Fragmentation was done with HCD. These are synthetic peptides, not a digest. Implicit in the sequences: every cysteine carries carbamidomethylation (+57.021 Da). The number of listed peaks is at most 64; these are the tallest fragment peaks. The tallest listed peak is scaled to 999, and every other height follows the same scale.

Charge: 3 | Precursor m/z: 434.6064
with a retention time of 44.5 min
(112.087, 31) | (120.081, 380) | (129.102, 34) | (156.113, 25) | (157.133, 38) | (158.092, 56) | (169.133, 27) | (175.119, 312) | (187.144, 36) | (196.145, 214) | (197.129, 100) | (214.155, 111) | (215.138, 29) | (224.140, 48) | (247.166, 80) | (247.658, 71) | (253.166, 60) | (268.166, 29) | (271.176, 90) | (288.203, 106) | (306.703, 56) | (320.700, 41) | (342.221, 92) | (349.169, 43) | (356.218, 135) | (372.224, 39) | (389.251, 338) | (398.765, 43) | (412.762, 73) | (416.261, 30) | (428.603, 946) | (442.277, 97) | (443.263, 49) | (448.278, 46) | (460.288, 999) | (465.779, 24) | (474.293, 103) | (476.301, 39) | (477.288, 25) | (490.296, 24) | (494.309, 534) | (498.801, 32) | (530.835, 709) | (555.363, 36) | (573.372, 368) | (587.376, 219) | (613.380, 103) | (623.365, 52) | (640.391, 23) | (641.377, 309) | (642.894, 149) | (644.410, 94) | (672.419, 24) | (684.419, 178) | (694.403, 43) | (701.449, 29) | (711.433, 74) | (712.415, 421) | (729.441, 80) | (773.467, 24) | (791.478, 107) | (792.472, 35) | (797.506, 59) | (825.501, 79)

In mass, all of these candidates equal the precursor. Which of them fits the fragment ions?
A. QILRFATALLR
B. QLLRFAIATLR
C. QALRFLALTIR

Chosen: B (QLLRFAIATLR).

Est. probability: 99%
Annotated peaks: R-NH3 immonium 112.087, F immonium 120.081, y1-NH3 158.092, y1 175.119, TL-CO internal 187.144, TL-H2O internal 197.129, a2 214.155, TL internal 215.138, b2-H2O 224.140, b4-H2O++ 247.166, b4-NH3++ 247.658, y2-NH3 271.176, y2 288.203, b5-H2O++ 320.700, b6-H2O++ 356.218, y3-NH3 372.224, y3 389.251, b7-H2O++ 412.762, precursor-H2O+++ 428.603, y4-H2O 442.277, y4-NH3 443.263, b8-H2O++ 448.278, y4 460.288, y8-NH3++ 465.779, y8++ 474.293, b4-NH3 494.309, b9-H2O++ 498.801, y9++ 530.835, y5-H2O 555.363, y5 573.372, y10++ 587.376, b5-H2O 640.391, b5-NH3 641.377, y6 644.410, a6 701.449, b6-H2O 711.433, b6-NH3 712.415, b6 729.441, y7-H2O 773.467, y7 791.478, b7-NH3 825.501